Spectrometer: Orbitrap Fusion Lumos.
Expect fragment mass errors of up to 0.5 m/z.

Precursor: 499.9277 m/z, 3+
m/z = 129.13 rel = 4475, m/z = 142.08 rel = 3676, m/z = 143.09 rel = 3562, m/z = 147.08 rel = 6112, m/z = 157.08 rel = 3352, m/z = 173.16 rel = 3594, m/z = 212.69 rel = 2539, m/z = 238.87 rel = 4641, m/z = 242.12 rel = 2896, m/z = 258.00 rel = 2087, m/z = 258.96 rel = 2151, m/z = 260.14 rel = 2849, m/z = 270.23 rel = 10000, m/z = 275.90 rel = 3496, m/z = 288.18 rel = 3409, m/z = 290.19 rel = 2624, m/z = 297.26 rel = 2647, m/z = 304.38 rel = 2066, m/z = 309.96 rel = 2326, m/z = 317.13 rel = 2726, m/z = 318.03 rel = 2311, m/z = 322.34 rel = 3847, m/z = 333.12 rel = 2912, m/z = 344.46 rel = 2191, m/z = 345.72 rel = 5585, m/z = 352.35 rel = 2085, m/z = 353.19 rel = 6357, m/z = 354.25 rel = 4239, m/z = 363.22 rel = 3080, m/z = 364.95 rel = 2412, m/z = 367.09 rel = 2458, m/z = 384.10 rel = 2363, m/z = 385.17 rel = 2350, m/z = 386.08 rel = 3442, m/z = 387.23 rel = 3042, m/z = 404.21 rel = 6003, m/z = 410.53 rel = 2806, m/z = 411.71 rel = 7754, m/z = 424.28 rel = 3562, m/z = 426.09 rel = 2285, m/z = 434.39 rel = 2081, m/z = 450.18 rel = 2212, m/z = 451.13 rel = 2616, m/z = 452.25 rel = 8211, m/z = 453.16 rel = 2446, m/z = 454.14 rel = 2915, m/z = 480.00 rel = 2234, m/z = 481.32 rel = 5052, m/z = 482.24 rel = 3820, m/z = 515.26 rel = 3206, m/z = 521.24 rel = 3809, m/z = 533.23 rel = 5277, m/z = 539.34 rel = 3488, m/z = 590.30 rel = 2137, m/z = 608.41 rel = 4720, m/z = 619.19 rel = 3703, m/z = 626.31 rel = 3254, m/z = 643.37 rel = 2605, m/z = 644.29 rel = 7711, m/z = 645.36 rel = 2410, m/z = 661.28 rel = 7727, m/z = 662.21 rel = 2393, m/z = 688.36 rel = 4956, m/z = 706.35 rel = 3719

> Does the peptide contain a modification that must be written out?
Yes. To be listed: phosphorylation on T3.

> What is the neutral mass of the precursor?
Taking the proton mass 1.00728 off the m/z and then multiplying by 3 gives 1496.761 Da.

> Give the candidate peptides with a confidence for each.
#1 RLT(ph)VSSLQESGLK (prob. 90%)
#2 RLTVS(ph)SLQESGLK (prob. 5%)
The doubt is over which residue is modified.

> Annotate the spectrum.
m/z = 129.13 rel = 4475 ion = a1+ or y1-H2O+, m/z = 142.08 rel = 3676 ion = n/a, m/z = 143.09 rel = 3562 ion = n/a, m/z = 147.08 rel = 6112 ion = y1+, m/z = 157.08 rel = 3352 ion = n/a, m/z = 173.16 rel = 3594 ion = n/a, m/z = 212.69 rel = 2539 ion = n/a, m/z = 238.87 rel = 4641 ion = n/a, m/z = 242.12 rel = 2896 ion = a2+ or y2-H2O+, m/z = 258.00 rel = 2087 ion = n/a, m/z = 258.96 rel = 2151 ion = n/a, m/z = 260.14 rel = 2849 ion = y2+, m/z = 270.23 rel = 10000 ion = b2+ or b5-H3PO4++, m/z = 275.90 rel = 3496 ion = n/a, m/z = 288.18 rel = 3409 ion = n/a, m/z = 290.19 rel = 2624 ion = n/a, m/z = 297.26 rel = 2647 ion = n/a, m/z = 304.38 rel = 2066 ion = n/a, m/z = 309.96 rel = 2326 ion = n/a, m/z = 317.13 rel = 2726 ion = y3+, m/z = 318.03 rel = 2311 ion = n/a, m/z = 322.34 rel = 3847 ion = n/a, m/z = 333.12 rel = 2912 ion = n/a, m/z = 344.46 rel = 2191 ion = n/a, m/z = 345.72 rel = 5585 ion = n/a, m/z = 352.35 rel = 2085 ion = n/a, m/z = 353.19 rel = 6357 ion = b3-H3PO4+, m/z = 354.25 rel = 4239 ion = n/a, m/z = 363.22 rel = 3080 ion = n/a, m/z = 364.95 rel = 2412 ion = n/a, m/z = 367.09 rel = 2458 ion = n/a, m/z = 384.10 rel = 2363 ion = n/a, m/z = 385.17 rel = 2350 ion = n/a, m/z = 386.08 rel = 3442 ion = n/a, m/z = 387.23 rel = 3042 ion = n/a, m/z = 404.21 rel = 6003 ion = y4+, m/z = 410.53 rel = 2806 ion = n/a, m/z = 411.71 rel = 7754 ion = n/a, m/z = 424.28 rel = 3562 ion = n/a, m/z = 426.09 rel = 2285 ion = n/a, m/z = 434.39 rel = 2081 ion = b8-H3PO4++, m/z = 450.18 rel = 2212 ion = n/a, m/z = 451.13 rel = 2616 ion = b3+, m/z = 452.25 rel = 8211 ion = b4-H3PO4+, m/z = 453.16 rel = 2446 ion = b4-H3PO4+ isotope, m/z = 454.14 rel = 2915 ion = n/a, m/z = 480.00 rel = 2234 ion = n/a, m/z = 481.32 rel = 5052 ion = n/a, m/z = 482.24 rel = 3820 ion = n/a, m/z = 515.26 rel = 3206 ion = n/a, m/z = 521.24 rel = 3809 ion = n/a, m/z = 533.23 rel = 5277 ion = y5+, m/z = 539.34 rel = 3488 ion = b5-H3PO4+, m/z = 590.30 rel = 2137 ion = n/a, m/z = 608.41 rel = 4720 ion = n/a, m/z = 619.19 rel = 3703 ion = n/a, m/z = 626.31 rel = 3254 ion = n/a, m/z = 643.37 rel = 2605 ion = n/a, m/z = 644.29 rel = 7711 ion = n/a, m/z = 645.36 rel = 2410 ion = n/a, m/z = 661.28 rel = 7727 ion = y6+, m/z = 662.21 rel = 2393 ion = y6+ isotope, m/z = 688.36 rel = 4956 ion = n/a, m/z = 706.35 rel = 3719 ion = n/a